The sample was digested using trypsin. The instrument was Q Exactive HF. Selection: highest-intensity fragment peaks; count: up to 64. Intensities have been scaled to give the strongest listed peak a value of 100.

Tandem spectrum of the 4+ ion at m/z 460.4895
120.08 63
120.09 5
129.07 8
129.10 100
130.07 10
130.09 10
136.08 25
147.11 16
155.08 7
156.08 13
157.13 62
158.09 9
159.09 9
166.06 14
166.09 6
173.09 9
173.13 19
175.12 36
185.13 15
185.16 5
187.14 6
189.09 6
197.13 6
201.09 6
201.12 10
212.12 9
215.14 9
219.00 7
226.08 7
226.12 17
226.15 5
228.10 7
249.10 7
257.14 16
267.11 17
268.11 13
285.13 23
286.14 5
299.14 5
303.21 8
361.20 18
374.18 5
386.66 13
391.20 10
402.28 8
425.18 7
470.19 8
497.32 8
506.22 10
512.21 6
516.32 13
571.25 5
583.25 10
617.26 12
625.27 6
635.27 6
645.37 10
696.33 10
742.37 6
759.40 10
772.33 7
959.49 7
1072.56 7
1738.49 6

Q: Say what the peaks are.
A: a2 157.13 | y1-NH3 158.09 | y1 175.12 | b2 185.13 | y2 303.21 | y3 402.28 | SAHE internal 425.18 | y4 516.32 | y5 645.37 | y6 759.40 | y8 959.49 | y9 1072.56

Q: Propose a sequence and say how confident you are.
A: ALASSAHELAENENVKR (confidence 99%)